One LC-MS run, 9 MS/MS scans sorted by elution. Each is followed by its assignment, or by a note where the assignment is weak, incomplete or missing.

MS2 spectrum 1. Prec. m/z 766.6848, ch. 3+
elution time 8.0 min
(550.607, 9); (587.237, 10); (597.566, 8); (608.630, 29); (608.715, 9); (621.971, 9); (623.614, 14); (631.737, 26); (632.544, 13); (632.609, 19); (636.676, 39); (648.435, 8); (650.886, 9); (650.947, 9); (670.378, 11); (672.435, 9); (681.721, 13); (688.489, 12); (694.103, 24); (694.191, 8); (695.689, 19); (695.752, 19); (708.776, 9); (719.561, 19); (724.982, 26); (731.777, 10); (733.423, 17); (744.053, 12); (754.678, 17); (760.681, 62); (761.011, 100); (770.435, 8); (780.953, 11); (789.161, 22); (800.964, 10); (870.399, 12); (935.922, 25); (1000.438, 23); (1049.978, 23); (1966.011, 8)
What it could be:
  QAVEMKNDK[+58.0055]SEEEQSSSSVK | unlikely, 15%
  QAVEMK[+58.0055]NDKSEEEQSSSSVK | unlikely, 15%
Same sequence; the site is what is uncertain.
Measured neutral mass: 2297.033 Da
Peak assignments (top candidate): 760.681 = parent-H2O^3+, 761.011 = parent-NH3^3+, 870.399 = y15^2+, 935.922 = y16^2+, 1000.438 = y17^2+, 1049.978 = y18^2+

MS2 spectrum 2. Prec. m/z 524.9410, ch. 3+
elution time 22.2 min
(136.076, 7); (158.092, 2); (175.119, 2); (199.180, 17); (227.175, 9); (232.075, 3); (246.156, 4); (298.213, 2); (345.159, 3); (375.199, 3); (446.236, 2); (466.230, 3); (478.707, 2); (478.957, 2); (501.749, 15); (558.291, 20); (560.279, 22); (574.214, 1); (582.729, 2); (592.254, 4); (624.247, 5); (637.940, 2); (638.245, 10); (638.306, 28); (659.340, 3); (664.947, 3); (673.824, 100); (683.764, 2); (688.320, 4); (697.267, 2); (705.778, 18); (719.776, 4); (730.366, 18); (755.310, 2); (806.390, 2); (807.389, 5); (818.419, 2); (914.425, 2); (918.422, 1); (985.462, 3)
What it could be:
  LLAC[+57.0215]IASRPGQC[+57.0215]GR[+14.0157] | unlikely, 30%
  LLAC[+57.0215]IASR[+14.0157]PGQC[+57.0215]GR | unlikely, 15%
Same sequence; the site is what is uncertain.
Measured neutral mass: 1571.801 Da
Peak assignments (top candidate): 199.180 = a2, 227.175 = b2, 232.075 = int AC[+57.0215], 246.156 = y2, 298.213 = b3, 345.159 = int LAC[+57.0215], 466.230 = y8^2+, 501.749 = y9^2+, 558.291 = y10^2+, 638.306 = y11^2+, 673.824 = y12^2+, 688.320 = y6, 730.366 = y13^2+, 914.425 = y8-NH3, 985.462 = y9-NH3

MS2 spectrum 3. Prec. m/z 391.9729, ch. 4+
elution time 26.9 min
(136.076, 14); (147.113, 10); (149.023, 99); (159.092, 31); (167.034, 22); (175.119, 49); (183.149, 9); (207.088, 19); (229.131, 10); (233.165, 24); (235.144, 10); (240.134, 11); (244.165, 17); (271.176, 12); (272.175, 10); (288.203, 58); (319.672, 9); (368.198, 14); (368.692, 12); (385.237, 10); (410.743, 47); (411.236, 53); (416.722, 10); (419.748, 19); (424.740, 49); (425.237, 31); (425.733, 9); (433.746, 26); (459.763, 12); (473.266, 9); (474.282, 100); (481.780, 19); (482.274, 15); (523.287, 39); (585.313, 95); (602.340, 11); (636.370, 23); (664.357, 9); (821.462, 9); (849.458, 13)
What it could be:
  QKQN[+0.9840]RPIPQWIR | possible, 50%
  QKQ[+0.9840]NRPIPQWIR | unlikely, 20%
  Q[+0.9840]KQNRPIPQWIR | unlikely, 20%
Same sequence; the site is what is uncertain.
Measured neutral mass: 1563.862 Da
Peak assignments (top candidate): 159.092 = imm W, 175.119 = y1, 229.131 = y3-NH3^2+, 240.134 = b2-NH3, 271.176 = y2-NH3, 288.203 = y2, 319.672 = b5-H2O^2+, 368.692 = b6-NH3^2+, 424.740 = b7-H2O^2+, 425.237 = b7-NH3^2+, 433.746 = b7^2+, 473.266 = b8-H2O^2+, 474.282 = y3, 482.274 = b8^2+, 585.313 = y4-NH3, 602.340 = y4, 849.458 = b7-NH3

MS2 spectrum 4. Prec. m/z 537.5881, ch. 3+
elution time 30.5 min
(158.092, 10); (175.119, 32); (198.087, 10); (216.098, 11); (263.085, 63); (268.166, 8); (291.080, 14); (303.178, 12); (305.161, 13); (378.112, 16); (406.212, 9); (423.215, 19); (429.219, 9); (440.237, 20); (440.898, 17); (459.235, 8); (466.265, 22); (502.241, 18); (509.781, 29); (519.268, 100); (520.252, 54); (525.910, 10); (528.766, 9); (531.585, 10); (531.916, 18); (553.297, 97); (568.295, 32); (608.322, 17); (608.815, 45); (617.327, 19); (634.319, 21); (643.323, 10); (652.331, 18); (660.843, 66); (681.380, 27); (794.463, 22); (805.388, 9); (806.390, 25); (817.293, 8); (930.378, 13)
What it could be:
  C[+39.9949]FSQSSHLIQHQR | likely, 75%
Measured neutral mass: 1609.742 Da
Peak assignments: 158.092 = y1-NH3, 175.119 = y1, 198.087 = int SQ-H2O, 216.098 = int SQ, 263.085 = a2, 291.080 = b2, 303.178 = y2, 378.112 = b3, 440.237 = y3, 440.898 = y11^3+, 466.265 = y7^2+, 509.781 = y8^2+, 531.585 = parent-H2O^3+, 531.916 = parent-NH3^3+, 553.297 = y9^2+, 568.295 = y4, 608.322 = y10-H2O^2+, 608.815 = y10-NH3^2+, 617.327 = y10^2+, 652.331 = y11-NH3^2+, 660.843 = y11^2+, 681.380 = y5, 794.463 = y6, 817.293 = b7, 930.378 = b8

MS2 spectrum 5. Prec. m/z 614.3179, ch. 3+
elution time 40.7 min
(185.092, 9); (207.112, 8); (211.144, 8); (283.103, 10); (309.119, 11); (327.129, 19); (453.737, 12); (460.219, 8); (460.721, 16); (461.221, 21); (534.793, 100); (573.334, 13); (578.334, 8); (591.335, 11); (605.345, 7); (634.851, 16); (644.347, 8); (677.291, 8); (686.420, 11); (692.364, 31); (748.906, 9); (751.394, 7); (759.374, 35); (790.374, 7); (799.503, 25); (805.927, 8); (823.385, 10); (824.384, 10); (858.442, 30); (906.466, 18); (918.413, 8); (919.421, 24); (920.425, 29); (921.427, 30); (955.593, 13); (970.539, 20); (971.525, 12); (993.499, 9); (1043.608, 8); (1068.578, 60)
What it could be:
  ETNLDSLPLVDTH[+15.9949]SKR | likely, 70%
Measured neutral mass: 1839.932 Da
Peak assignments: 211.144 = int LP, 327.129 = b3-H2O, 534.793 = y9^2+, 591.335 = y10^2+, 634.851 = y11^2+, 644.347 = y5, 692.364 = y12^2+, 748.906 = y13^2+, 759.374 = y6, 805.927 = y14^2+, 858.442 = y7, 971.525 = y8, 1068.578 = y9

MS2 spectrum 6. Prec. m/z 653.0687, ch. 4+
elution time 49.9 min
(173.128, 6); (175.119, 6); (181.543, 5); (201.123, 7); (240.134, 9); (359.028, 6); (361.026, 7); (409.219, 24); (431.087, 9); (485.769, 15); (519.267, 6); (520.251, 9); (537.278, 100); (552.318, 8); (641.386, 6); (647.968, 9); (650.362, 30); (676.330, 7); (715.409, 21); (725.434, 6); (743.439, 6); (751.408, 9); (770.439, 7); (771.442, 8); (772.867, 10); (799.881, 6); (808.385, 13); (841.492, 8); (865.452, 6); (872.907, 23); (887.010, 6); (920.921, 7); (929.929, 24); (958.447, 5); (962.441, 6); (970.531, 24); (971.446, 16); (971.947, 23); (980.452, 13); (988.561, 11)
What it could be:
  EKLQ[+0.9840]EEMLQREEAENTLQSFR | possible, 40%
  EKLQEEMLQ[+0.9840]REEAENTLQSFR | possible, 40%
Same sequence; the site is what is uncertain.
Organism: Homo sapiens | Measured neutral mass: 2608.246 Da
Peak assignments (top candidate): 175.119 = y1, 240.134 = b2-H2O, 409.219 = y3, 519.267 = y4-H2O, 520.251 = y4-NH3, 537.278 = y4, 650.362 = y5, 751.408 = y6, 772.867 = b12^2+, 808.385 = b13^2+, 865.452 = y7, 872.907 = b14^2+, 920.921 = b15-H2O^2+, 929.929 = b15^2+, 971.446 = b16-H2O^2+, 971.947 = b16-NH3^2+, 980.452 = b16^2+

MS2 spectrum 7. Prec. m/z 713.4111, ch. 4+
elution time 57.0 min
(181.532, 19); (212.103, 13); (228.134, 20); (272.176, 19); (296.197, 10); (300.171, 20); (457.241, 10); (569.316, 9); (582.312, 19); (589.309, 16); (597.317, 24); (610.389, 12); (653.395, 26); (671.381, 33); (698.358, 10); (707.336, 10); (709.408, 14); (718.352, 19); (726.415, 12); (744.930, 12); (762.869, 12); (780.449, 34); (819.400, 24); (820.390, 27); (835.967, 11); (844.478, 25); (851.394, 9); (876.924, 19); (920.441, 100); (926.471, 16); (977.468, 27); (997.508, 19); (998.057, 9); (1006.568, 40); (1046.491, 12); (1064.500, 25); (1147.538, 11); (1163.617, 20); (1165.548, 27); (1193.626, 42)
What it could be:
  VTIAQGGVLPNIQAVLLPKKTESHHK[+72.0211] | unlikely, 15%
  VTIAQGGVLPNIQAVLLPKK[+72.0211]TESHHK | unlikely, 15%
  VTIAQGGVLPNIQAVLLPK[+72.0211]KTESHHK | unlikely, 10%
Same sequence; the site is what is uncertain.
Measured neutral mass: 2849.615 Da
Peak assignments (top candidate): 296.197 = b3-H2O, 582.312 = y9^2+, 671.381 = y17^3+, 726.415 = b8, 744.930 = y12^2+, 780.449 = y13^2+, 835.967 = y14-NH3^2+, 844.478 = y14^2+, 998.057 = y17-NH3^2+, 1006.568 = y17^2+, 1163.617 = y9

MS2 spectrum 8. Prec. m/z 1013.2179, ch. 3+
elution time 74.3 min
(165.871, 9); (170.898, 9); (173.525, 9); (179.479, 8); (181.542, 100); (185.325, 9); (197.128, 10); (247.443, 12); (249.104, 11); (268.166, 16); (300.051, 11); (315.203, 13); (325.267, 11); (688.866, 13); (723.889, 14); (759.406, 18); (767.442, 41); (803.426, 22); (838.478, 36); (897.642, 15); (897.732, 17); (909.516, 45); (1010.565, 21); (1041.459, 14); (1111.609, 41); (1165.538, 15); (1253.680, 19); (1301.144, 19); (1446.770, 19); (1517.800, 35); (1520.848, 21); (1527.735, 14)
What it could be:
  VK[+58.0055]AFLADPSAFVAAAPVAAATTAAPAAAAAPAK | unlikely, 35%
Measured neutral mass: 3036.632 Da
Peak assignments: 197.128 = int PV, 268.166 = b2-H2O, 315.203 = y3, 723.889 = b14^2+, 759.406 = b15^2+, 767.442 = y9, 803.426 = b7, 838.478 = y10, 909.516 = y11, 1010.565 = y12, 1111.609 = y13, 1253.680 = y15, 1446.770 = b14, 1517.800 = b15, 1520.848 = y18

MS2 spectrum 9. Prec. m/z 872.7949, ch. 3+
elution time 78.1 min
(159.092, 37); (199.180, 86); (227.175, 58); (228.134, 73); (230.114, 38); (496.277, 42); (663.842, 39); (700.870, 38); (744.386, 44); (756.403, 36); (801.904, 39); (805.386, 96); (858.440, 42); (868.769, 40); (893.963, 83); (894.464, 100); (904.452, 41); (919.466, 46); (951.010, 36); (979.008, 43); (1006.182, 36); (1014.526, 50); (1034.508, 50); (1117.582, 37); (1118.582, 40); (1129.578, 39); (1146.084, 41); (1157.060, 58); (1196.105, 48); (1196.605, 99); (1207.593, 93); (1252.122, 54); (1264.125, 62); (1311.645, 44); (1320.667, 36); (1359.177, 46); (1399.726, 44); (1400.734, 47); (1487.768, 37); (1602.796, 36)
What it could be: unknown
Measured neutral mass: 2615.363 Da

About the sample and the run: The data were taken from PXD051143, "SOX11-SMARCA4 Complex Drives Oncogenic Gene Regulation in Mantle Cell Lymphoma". The material is from Homo sapiens. Conditions of this sample: strain: JVM2; material: nuclear protein extract; genotype: BioID2 only (control); treatment: doxycycline 0.1 ug/mL and biotin 50 uM; time: 24 h; extract: streptavidin pull-down of biotinylated proteins. Digestion was done with trypsin. The peptide ions were fragmented by HCD; the mass spectrometer was Orbitrap Fusion Lumos.